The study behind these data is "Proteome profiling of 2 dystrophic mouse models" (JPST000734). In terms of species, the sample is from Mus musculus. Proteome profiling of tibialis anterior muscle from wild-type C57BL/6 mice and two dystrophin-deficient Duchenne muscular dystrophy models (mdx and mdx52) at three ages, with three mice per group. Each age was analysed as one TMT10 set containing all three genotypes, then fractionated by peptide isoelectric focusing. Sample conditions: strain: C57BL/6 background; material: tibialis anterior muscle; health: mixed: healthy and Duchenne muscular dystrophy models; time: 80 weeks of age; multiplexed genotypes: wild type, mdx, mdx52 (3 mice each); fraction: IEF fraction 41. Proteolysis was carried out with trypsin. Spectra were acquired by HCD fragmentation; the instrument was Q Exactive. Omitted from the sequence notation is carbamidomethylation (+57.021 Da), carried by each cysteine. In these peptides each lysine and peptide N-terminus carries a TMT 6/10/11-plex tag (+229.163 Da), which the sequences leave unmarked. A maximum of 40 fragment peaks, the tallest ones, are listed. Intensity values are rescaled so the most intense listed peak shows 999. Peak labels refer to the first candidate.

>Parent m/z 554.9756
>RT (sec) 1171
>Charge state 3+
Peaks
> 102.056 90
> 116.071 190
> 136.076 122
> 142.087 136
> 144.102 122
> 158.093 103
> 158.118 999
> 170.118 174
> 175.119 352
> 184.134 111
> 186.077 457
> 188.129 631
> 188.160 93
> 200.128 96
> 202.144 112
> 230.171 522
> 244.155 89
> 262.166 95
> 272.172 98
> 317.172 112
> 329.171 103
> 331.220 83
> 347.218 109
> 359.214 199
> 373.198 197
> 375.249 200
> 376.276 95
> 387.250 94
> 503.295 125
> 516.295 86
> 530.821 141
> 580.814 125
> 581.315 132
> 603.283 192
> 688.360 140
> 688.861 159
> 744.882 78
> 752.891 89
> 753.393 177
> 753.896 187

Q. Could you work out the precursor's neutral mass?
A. 1661.905 Da, from (m/z − 1.00728) × 3.

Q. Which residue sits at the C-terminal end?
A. R, arginine.

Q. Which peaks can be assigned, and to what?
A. [(175.119, "y1"), (503.295, "y4"), (530.821, "y7²⁺"), (359.214, "b1"), (603.283, "b3"), (516.295, "b5²⁺"), (580.814, "b6²⁺"), (688.360, "b8²⁺"), (158.093, "y1-NH3"), (331.220, "a1"), (102.056, "E immonium"), (230.171, "intact tag"), (581.315, "b6²⁺ iso1"), (688.861, "b8²⁺ iso1")]

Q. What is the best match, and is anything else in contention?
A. EEDKAETNIR 0.99

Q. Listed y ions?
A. y1, y4 and y7.